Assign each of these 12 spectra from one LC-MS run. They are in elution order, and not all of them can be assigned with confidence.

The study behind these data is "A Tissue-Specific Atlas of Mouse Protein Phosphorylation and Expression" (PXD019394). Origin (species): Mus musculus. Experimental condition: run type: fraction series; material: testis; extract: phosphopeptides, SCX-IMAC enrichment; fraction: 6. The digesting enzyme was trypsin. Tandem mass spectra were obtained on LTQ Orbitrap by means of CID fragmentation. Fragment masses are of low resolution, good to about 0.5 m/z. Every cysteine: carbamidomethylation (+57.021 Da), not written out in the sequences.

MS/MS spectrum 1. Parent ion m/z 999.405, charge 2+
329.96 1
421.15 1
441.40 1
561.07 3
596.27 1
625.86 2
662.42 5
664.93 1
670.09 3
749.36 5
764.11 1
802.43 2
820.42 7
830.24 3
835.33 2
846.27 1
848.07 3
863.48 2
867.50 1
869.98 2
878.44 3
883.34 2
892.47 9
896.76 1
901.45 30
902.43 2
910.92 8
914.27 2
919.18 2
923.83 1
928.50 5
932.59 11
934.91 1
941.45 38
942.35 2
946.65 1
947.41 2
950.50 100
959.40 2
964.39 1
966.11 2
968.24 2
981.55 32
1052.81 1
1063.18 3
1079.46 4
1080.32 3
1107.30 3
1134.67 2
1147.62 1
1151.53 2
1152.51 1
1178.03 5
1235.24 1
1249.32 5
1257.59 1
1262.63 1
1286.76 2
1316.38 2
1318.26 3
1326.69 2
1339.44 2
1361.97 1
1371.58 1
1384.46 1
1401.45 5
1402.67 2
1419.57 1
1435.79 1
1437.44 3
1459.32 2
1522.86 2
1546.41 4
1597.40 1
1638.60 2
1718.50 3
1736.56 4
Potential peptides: {"RQS(ph)SGS(ph)TTNVASTPSDSR": "50%", "RQSS(ph)GS(ph)TTNVASTPSDSR": "30%", "RQS(ph)SGST(ph)TNVASTPSDSR": "10%", "RQSS(ph)GST(ph)TNVASTPSDSR": "5%"}
The doubt is over which residue is modified.
Assignments (first sequence): 561.07 y5; 662.42 y6; 749.36 y7; 802.43 y8-H2O; 820.42 y8; 863.48 b17-H3PO4++; 901.45 y9-H2O; 947.41 b8-H2O; 950.50 precursor-H3PO4++; 981.55 b9-H3PO4; 1079.46 b9; 1134.67 y11; 1151.53 b11-H3PO4; 1152.51 b11-H3PO4 isotope; 1249.32 b11; 1339.44 b13-H3PO4; 1437.44 b13; 1546.41 y15; 1638.60 b16-H3PO4; 1718.50 b16-H2O; 1736.56 b16

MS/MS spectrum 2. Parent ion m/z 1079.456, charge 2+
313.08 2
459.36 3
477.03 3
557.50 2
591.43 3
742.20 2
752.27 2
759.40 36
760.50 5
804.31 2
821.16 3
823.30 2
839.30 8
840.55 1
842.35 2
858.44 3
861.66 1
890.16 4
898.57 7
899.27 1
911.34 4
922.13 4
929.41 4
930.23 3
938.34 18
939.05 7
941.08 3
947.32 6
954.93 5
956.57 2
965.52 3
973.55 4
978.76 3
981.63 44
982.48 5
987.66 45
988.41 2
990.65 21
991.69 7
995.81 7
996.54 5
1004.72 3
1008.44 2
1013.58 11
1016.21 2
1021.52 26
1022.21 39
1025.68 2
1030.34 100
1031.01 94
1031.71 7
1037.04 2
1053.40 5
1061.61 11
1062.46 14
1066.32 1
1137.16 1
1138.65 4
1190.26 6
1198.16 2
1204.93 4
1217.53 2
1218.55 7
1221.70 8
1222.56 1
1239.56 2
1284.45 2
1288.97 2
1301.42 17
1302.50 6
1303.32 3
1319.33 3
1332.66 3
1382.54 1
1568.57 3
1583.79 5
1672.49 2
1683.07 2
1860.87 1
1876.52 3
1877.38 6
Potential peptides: {"S(ph)PPREGSQGELT(ph)PANSQSR": "50%", "S(ph)PPREGSQGELTPANSQS(ph)R": "15%", "S(ph)PPREGSQGELTPANS(ph)QSR": "15%", "SPPREGS(ph)QGELT(ph)PANSQSR": "10%"}
The doubt is over which residue is modified.
Assignments (first sequence): 459.36 y4-H2O; 591.43 y5; 742.20 y7-NH3; 759.40 y7; 760.50 y7 isotope; 842.35 y8-H3PO4; 898.57 y17-H3PO4++; 938.34 y17-H2O++; 1030.34 precursor-H3PO4++; 1053.40 y9; 1218.55 b11; 1221.70 y11-H2O; 1301.42 b12-H3PO4; 1302.50 b12-H3PO4 isotope; 1583.79 b15-H3PO4

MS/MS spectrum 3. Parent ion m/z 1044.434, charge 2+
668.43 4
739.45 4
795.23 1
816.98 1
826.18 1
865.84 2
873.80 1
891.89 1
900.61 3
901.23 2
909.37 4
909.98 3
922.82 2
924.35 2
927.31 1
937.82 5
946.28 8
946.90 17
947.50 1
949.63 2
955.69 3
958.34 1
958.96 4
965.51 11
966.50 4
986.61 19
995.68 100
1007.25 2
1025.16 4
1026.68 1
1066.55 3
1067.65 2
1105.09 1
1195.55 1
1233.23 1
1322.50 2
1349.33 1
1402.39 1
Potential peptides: {"TAS(ph)EGS(ph)EAETPEAPKQPAK": "75%", "TASEGS(ph)EAET(ph)PEAPKQPAK": "5%"}
The doubt is over which residue is modified.
Assignments (first sequence): 668.43 y6; 739.45 y7; 795.23 b8-H3PO4; 909.37 y17-H3PO4++; 924.35 b9-H3PO4; 965.51 y9; 966.50 y9 isotope; 995.68 precursor-H3PO4++; 1025.16 b10-H3PO4; 1066.55 y10; 1067.65 y10 isotope; 1322.50 b13-H3PO4

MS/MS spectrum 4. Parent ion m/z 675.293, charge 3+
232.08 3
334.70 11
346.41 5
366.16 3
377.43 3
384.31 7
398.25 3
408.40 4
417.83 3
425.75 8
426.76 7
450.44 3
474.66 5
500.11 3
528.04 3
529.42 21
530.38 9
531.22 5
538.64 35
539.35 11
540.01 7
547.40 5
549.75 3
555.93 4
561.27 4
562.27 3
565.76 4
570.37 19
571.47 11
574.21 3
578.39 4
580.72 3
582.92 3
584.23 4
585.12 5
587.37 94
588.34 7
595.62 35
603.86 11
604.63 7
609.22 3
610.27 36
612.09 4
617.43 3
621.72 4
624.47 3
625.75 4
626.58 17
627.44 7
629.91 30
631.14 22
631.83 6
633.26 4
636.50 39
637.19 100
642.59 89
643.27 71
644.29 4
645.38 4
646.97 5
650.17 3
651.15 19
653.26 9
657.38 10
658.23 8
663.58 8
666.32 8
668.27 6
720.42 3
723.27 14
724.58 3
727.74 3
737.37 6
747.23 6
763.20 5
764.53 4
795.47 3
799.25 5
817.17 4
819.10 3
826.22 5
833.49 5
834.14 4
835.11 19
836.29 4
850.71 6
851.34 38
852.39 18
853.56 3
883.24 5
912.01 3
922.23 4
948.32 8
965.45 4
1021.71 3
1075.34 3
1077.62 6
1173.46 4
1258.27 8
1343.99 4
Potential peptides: {"LEQHSQQPQLS(ph)PATS(ph)GR": "65%", "LEQHSQQPQLS(ph)PAT(ph)SGR": "30%"}
The doubt is over which residue is modified.
Assignments (first sequence): 232.08 y2; 334.70 y6++; 425.75 y8-H3PO4++; 500.11 y4; 538.64 y9++ or b9++; 570.37 y6-H3PO4; 587.37 y10++; 595.62 b10++; 629.91 b11-H3PO4++; 642.59 precursor-H3PO4+++; 650.17 y6-H2O; 651.15 y11++ or y6-NH3; 666.32 y12-H3PO4++; 668.27 y6; 723.27 b6; 737.37 y7-H3PO4; 764.53 b14-H3PO4++; 817.17 y7-H2O; 835.11 y7; 836.29 y7 isotope; 851.34 b7; 852.39 b7 isotope; 948.32 y8 or b8; 1173.46 y10

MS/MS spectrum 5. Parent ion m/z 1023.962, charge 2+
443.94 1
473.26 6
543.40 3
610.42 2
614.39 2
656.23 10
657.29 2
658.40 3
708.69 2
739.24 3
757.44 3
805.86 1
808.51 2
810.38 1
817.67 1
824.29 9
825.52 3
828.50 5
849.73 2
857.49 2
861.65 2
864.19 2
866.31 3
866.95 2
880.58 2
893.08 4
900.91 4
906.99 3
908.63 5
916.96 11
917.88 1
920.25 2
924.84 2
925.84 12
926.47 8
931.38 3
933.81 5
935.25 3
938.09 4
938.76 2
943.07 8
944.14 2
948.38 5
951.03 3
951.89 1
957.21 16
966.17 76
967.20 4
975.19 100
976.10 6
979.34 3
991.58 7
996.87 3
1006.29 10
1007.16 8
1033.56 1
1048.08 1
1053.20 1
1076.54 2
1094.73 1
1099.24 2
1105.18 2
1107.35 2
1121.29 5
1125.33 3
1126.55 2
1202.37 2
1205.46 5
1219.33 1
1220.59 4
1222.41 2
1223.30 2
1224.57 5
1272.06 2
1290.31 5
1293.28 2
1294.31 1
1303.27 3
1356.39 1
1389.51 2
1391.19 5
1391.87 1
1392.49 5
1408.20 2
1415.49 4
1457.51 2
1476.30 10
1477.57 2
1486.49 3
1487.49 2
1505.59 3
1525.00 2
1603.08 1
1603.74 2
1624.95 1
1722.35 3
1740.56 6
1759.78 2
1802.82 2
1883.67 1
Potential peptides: {"VTDKVLTANS(ph)NPSS(ph)PSAAK": "70%", "VTDKVLTANS(ph)NPS(ph)SPSAAK": "20%"}
The doubt is over which residue is modified.
Assignments (first sequence): 473.26 y5; 543.40 b5; 656.23 b6; 657.29 b6 isotope; 739.24 b7-H2O; 757.44 b7; 824.29 y8; 828.50 b8; 925.84 y18-H3PO4++; 975.19 precursor-H3PO4++; 1121.29 y11-H3PO4; 1125.33 b11-H3PO4; 1205.46 b11-H2O; 1222.41 b12-H3PO4; 1223.30 b12-H3PO4 isotope; 1290.31 y12; 1293.28 y13-H3PO4; 1294.31 y13-H3PO4 isotope; 1389.51 b13-H2O; 1476.30 b14-H3PO4; 1486.49 y14-H2O; 1505.59 y15-H3PO4; 1740.56 b16-H2O; 1802.82 b18-H3PO4

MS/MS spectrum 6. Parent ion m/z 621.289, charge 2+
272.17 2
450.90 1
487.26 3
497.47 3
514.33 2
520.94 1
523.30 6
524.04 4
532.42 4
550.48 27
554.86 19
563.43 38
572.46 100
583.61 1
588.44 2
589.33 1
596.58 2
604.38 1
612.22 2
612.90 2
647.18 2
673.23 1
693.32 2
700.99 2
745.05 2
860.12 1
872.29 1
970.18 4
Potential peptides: {"T(ph)SLS(ph)PVPKPR": "50%", "TS(ph)LS(ph)PVPKPR": "45%"}
The doubt is over which residue is modified.
Assignments (first sequence): 272.17 y2; 450.90 b4-H3PO4; 487.26 y8++; 572.46 precursor-H3PO4++; 612.22 precursor-H2O++; 647.18 b6-H3PO4; 693.32 y6; 872.29 b8-H3PO4; 970.18 b8

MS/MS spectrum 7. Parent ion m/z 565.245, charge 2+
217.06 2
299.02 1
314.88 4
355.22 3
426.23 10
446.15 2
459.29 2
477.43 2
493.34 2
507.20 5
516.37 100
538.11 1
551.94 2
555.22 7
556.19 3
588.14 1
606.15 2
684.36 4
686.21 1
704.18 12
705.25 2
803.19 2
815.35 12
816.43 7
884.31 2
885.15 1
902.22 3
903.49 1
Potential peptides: {"VKVVEEMS(ph)E": "99%"}
Assignments: 217.06 y2-H3PO4; 314.88 y2; 426.23 b4; 446.15 y3; 516.37 precursor-H3PO4++; 555.22 b5; 606.15 y5-H3PO4; 684.36 b6; 704.18 y5; 815.35 b7; 816.43 b7 isotope; 902.22 y7

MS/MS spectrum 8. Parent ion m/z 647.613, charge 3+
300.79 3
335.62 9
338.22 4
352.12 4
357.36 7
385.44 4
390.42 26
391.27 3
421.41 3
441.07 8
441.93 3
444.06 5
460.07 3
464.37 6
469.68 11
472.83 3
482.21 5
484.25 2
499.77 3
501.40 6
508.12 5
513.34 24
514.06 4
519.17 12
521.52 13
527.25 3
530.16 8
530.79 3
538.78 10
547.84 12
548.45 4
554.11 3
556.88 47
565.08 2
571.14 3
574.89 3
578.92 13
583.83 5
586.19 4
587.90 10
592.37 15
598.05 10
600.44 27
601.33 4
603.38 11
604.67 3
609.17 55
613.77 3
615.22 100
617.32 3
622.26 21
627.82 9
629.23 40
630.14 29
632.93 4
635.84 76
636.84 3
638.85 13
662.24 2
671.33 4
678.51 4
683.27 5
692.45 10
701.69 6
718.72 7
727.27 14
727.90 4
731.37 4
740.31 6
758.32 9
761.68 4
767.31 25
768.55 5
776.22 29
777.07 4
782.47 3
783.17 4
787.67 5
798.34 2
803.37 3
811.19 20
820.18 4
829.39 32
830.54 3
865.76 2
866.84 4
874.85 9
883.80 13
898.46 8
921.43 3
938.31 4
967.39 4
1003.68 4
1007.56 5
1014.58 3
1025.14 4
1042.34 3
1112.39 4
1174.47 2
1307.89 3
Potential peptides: {"SRS(ph)FSLASSGNS(ph)PISQR": "55%", "SRSFS(ph)LASSGNS(ph)PISQR": "25%", "S(ph)RSFSLASSGNS(ph)PISQR": "15%"}
The doubt is over which residue is modified.
Assignments (first sequence): 390.42 y3; 391.27 y3 isotope; 469.68 y8++; 513.34 y9++; 530.79 b10++; 538.78 b11-H3PO4++; 547.84 y10-H2O++; 556.88 y10++; 578.92 b11-H2O++; 587.90 b11++; 592.37 y11++; 600.44 y5; 601.33 y5 isotope; 615.22 precursor-H3PO4+++; 622.26 b12-H3PO4++; 692.45 y13++; 727.27 b14-H3PO4++; 731.37 b7-H3PO4; 758.32 b6; 767.31 y6; 776.22 b14++; 829.39 b7; 830.54 b7 isotope; 874.85 b16-H2O++; 883.80 b16++; 938.31 y8; 1014.58 y10-H3PO4; 1112.39 y10; 1174.47 b11

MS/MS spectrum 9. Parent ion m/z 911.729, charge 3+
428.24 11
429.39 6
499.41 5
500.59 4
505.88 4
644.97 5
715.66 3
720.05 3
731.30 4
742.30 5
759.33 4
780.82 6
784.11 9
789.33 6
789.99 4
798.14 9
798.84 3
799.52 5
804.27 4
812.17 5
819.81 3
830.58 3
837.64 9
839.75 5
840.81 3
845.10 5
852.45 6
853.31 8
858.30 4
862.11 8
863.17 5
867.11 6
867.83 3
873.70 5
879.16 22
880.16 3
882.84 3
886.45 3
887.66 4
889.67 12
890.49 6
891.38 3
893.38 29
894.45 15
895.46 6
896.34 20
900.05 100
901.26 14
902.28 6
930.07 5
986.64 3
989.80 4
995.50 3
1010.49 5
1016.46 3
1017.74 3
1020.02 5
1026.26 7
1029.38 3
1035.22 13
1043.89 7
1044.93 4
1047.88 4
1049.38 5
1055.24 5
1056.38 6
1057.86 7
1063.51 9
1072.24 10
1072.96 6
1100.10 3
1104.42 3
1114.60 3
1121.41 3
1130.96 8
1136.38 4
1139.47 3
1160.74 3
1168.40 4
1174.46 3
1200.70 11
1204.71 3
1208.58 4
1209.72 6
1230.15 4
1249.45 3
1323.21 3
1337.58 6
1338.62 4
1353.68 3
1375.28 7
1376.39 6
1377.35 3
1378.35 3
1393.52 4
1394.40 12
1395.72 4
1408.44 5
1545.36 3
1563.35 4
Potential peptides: {"MTSGNGNS(ph)ASSIAGTAPQNGGT(ph)LVPAGR": "20%", "MTS(ph)GNGNSASSIAGTAPQNGGT(ph)LVPAGR": "20%", "MT(ph)SGNGNSASSIAGTAPQNGGT(ph)LVPAGR": "10%", "MTSGNGNS(ph)ASS(ph)IAGTAPQNGGTLVPAGR": "5%"}
The doubt is over which residue is modified.
Assignments (first sequence): 499.41 y5; 731.30 b8-H3PO4; 784.11 b17-H2O++; 879.16 precursor-H3PO4+++; 893.38 b20-H3PO4++; 900.05 b9; 1056.38 b11-H2O

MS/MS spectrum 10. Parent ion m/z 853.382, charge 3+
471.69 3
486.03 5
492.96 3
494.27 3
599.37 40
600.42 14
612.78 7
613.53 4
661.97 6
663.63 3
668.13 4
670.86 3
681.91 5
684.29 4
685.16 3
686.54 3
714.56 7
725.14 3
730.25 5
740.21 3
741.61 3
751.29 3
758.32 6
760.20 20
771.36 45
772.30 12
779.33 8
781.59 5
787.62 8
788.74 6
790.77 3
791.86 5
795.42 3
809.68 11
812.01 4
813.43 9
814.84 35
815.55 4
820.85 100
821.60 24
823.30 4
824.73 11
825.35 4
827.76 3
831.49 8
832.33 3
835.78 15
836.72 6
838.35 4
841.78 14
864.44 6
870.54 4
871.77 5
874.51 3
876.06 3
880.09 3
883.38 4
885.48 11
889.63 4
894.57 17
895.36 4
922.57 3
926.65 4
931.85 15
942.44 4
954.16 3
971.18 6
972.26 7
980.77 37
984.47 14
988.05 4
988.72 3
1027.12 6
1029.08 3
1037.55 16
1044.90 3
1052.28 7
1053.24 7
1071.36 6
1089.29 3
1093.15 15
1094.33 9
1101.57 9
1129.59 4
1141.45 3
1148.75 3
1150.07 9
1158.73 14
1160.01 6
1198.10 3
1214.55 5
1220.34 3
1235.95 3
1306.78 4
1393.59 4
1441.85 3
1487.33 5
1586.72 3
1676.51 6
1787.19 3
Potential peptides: {"LGADESEEEGRS(ph)FSNVGDPEIIK": "85%", "LGADESEEEGRSFS(ph)NVGDPEIIK": "10%", "LGADES(ph)EEEGRSFSNVGDPEIIK": "5%"}
The doubt is over which residue is modified.
Assignments (first sequence): 486.03 b5; 599.37 y5; 600.42 y5 isotope; 670.86 b12++; 771.36 y7; 772.30 y7 isotope; 787.62 b14++; 813.43 b8-H2O; 820.85 precursor-H3PO4+++; 835.78 b15-H2O++; 864.44 y15++; 870.54 y8; 880.09 y16-H3PO4++; 885.48 b16-H2O++; 894.57 b16++; 931.85 b18-H3PO4++; 980.77 b18++; 984.47 y9; 988.05 y18-H3PO4++; 1101.57 y19++; 1150.07 b21++ or y20-H2O++; 1158.73 y20++

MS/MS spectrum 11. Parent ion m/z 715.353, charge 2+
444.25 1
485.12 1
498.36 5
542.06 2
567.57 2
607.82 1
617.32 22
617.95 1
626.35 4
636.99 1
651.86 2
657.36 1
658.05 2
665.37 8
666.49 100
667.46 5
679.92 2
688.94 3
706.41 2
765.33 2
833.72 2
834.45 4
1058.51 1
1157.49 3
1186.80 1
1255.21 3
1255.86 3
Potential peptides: {"SQRLS(ph)IS(ph)PLIR": "98%"}
Assignments: 498.36 y4; 665.37 y5; 666.49 precursor-H3PO4++; 765.33 b6; 834.45 b7-H3PO4; 1157.49 b10-H3PO4

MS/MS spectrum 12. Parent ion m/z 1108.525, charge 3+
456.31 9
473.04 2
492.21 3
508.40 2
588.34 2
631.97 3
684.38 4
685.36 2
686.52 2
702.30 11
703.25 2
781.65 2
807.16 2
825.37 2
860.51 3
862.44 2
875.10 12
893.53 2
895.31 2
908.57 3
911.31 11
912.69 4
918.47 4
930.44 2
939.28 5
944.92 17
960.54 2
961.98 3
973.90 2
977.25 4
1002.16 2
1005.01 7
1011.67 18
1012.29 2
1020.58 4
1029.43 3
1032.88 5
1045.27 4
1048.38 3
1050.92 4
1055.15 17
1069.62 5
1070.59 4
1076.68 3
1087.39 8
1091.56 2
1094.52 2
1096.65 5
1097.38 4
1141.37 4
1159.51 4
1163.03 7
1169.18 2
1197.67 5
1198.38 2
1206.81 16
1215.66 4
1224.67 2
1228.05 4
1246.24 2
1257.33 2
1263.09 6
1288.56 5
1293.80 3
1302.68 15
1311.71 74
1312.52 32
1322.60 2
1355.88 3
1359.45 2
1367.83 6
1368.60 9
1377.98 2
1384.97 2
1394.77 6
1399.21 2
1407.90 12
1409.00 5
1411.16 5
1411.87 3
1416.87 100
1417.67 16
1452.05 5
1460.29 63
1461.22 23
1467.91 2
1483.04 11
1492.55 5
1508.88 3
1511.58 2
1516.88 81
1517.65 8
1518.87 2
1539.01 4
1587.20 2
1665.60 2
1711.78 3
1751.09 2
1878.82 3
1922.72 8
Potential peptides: {"YQISPIPLSSETCTSNVSSFVDS(ph)PTSKSPK": "35%", "YQISPIPLSSETCTSNVSSFVDSPTSKS(ph)PK": "35%", "YQISPIPLSSETCTSNVSSFVDSPTS(ph)KSPK": "10%"}
The doubt is over which residue is modified.
Assignments (first sequence): 456.31 y8++; 492.21 b4; 684.38 b6-H2O; 685.36 b6-H2O isotope; 702.30 b6; 703.25 b6 isotope; 875.10 y24+++; 911.31 y8; 944.92 y26+++; 1011.67 y28+++; 1055.15 y19++; 1069.62 b10-NH3; 1163.03 y21++; 1206.81 y22++; 1215.66 b11; 1302.68 y24-H2O++; 1311.71 y24++; 1368.60 y25++; 1407.90 y26-H2O++; 1411.16 y27-H3PO4++; 1416.87 y26++; 1460.29 y27++; 1467.91 y28-H3PO4++; 1516.88 y28++